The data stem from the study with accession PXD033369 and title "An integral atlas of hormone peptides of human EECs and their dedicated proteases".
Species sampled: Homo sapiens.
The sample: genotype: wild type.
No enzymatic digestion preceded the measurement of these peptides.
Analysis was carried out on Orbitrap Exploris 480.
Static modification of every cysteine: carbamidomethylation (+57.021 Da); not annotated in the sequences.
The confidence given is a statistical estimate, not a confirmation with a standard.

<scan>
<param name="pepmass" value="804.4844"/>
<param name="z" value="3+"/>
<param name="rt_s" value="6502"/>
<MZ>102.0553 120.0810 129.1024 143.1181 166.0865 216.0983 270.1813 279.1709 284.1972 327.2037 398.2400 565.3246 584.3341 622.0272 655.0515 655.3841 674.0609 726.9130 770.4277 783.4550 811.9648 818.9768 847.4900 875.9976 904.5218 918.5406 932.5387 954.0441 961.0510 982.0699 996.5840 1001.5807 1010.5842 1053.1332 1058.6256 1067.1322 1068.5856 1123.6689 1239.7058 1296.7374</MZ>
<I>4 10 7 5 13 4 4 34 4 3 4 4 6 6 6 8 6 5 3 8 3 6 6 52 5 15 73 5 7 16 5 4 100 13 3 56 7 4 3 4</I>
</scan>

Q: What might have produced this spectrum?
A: SQGLLDRKEVLGGVIAGGLVGLIF (90%)

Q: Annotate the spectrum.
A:
102.0553 → immonium E
120.0810 → immonium F
166.0865 → y1+
216.0983 → b2+
270.1813 → internal VLG
279.1709 → y2+
284.1972 → internal GLL
327.2037 → internal VLGG
726.9130 → b14++
783.4550 → b15++
818.9768 → b16++
847.4900 → b17++
875.9976 → b18++
932.5387 → b19++
982.0699 → b20++
1001.5807 → b21-H2O++
1010.5842 → b21++
1067.1322 → b22++
1123.6689 → b23++
1239.7058 → b11+
1296.7374 → b12+